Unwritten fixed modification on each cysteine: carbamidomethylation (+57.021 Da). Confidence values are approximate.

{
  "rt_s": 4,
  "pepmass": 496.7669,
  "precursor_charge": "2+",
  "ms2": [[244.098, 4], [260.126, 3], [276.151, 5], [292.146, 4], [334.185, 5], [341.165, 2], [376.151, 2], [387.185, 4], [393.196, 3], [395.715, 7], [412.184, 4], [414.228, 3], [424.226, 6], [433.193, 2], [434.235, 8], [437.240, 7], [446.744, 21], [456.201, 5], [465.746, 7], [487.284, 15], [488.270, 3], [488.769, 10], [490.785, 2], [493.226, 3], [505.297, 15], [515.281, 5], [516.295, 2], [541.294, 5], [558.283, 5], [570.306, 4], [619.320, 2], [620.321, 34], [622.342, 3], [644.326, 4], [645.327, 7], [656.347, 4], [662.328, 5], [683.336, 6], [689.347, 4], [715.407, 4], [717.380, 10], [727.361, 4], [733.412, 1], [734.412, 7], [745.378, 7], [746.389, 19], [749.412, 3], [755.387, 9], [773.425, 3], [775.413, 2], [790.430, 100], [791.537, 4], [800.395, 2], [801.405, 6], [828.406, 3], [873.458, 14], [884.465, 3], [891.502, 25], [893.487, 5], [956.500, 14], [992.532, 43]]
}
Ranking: {"TTGIDKTEK": 0.80, "TTGLDKTEK": 0.15}
Neutral mass: 991.519 Da
Fragment ions (best match): 260.126 (b3), 276.151 (y2), 387.185 (internal TGID), 395.715 (y7²⁺), 437.240 (y8-H2O²⁺), 487.284 (y4-H2O), 488.270 (y4-NH3), 505.297 (y4), 620.321 (y5), 715.407 (y6-H2O), 717.380 (b7), 733.412 (y6), 790.430 (y7), 828.406 (b8-H2O), 873.458 (y8-H2O)

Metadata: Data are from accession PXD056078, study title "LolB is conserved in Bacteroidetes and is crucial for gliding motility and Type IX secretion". The sample was prepared from Flavobacterium johnsoniae. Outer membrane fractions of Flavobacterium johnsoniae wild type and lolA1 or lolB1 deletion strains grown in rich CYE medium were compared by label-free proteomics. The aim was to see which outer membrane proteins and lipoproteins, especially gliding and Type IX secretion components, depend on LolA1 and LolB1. The protease used was trypsin. Run on timsTOF Pro.